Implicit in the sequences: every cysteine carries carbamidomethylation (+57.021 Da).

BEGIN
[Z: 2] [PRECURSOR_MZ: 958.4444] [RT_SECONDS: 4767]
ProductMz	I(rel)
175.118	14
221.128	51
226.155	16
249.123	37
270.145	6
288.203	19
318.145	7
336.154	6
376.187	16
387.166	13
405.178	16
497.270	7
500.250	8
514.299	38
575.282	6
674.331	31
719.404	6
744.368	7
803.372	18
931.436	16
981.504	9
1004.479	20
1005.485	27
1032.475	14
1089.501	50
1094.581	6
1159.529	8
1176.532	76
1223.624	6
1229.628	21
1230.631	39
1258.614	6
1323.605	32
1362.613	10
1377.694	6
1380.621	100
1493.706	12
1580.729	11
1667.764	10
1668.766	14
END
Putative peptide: TFSSLGFSGTQECPELR
Match confidence: high, 99%
Alternative assignments: n/a
PTMs: only the fixed ones
Theoretical neutral mass: 1914.8782 Da
Mass error: -2.1 ppm
Backbone bonds with an ion: 14 of 16
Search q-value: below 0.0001
Order not shown by the fragments: T1-F2, P14-E15
Assigned peaks: 175.12 = y1, 221.13 = a2, 249.12 = b2, 288.20 = y2, 318.15 = b3-H2O, 336.15 = b3, 405.18 = b4-H2O, 497.27 = y4-NH3, 514.30 = y4, 575.28 = b6-H2O, 674.33 = y5, 803.37 = y6, 931.44 = y7, 1032.48 = y8, 1089.50 = y9, 1176.53 = y10, 1323.61 = y11, 1362.61 = y12-H2O, 1380.62 = y12, 1493.71 = y13, 1580.73 = y14, 1667.76 = y15, 1668.77 = y15 M+1
Probable second peptide in the scan: LFDYFPKPYPNSEAAR (2+, m/z 957.97): 376.19 = b3, 744.37 = y7, 1004.48 = y9, 1229.63 = y11

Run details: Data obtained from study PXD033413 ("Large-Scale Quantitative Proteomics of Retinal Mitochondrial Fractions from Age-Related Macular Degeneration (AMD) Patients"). The origin of the sample is Homo sapiens. Conditions of this sample: material: retinal pigment epithelium, organelle-enriched fraction; clinical group: early AMD (Minnesota Grading System stage 2). The digesting enzyme was trypsin. Mass spectrometer used: Orbitrap Fusion Lumos.